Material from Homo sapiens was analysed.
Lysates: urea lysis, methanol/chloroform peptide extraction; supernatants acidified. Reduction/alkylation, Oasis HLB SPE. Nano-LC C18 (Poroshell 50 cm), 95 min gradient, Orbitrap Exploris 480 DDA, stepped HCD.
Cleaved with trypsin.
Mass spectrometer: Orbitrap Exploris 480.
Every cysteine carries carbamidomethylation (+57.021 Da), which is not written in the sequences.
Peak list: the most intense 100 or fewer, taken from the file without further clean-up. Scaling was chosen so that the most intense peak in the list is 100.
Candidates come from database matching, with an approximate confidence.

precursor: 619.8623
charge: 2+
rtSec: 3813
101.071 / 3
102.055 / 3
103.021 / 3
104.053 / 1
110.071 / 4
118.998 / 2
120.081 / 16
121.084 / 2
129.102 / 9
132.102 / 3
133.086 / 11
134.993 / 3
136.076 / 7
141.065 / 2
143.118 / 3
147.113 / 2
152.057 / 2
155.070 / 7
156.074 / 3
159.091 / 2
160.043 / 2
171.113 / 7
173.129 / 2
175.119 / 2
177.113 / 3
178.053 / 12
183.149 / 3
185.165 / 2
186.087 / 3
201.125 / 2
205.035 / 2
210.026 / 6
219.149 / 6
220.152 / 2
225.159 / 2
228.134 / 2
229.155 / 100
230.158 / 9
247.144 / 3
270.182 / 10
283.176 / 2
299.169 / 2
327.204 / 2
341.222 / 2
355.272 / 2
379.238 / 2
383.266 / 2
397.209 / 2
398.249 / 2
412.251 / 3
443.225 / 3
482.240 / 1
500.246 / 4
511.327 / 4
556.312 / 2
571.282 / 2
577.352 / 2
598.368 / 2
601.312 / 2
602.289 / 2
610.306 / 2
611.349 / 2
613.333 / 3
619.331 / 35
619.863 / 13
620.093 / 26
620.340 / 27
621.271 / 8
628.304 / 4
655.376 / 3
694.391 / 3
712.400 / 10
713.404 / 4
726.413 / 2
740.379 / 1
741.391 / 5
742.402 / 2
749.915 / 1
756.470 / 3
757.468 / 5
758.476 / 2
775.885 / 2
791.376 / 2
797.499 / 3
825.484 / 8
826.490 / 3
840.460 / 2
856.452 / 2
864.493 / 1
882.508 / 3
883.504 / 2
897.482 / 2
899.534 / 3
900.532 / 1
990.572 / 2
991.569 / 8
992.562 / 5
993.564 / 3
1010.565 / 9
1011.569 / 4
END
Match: VAVLGASGGIGQPL
Estimated probability: 0.99
Other possibilities: none close
Modified residues: none | Molecular formula: C55H95N15O17 | Calculated monoisotopic mass: 1237.7030 Da | Precursor mass error: +5.7 ppm | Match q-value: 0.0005 | From protein: Malate dehydrogenase, mitochondrial (MDH2, P40926) | Taxon: Homo sapiens | Measured neutral mass: 1237.710 Da
Matched peaks: 101.071 Q immonium, 132.102 y1, 143.118 a2, 171.113 b2, 186.087 GQ internal, 228.134 GGI internal, 229.155 y2, 230.158 y2 isotope, 270.182 b3, 299.169 IGQ internal, 355.272 a4, 383.266 b4, 397.209 y4-NH3, 511.327 b6, 611.349 prec-NH3(2+), 619.863 prec(2+), 655.376 b8, 694.391 b9-H2O, 712.400 b9, 713.404 b9 isotope, 825.484 b10, 826.490 b10 isotope, 856.452 y10, 864.493 b11-H2O, 882.508 b11, 883.504 b11 isotope, 1010.565 b12, 1011.569 b12 isotope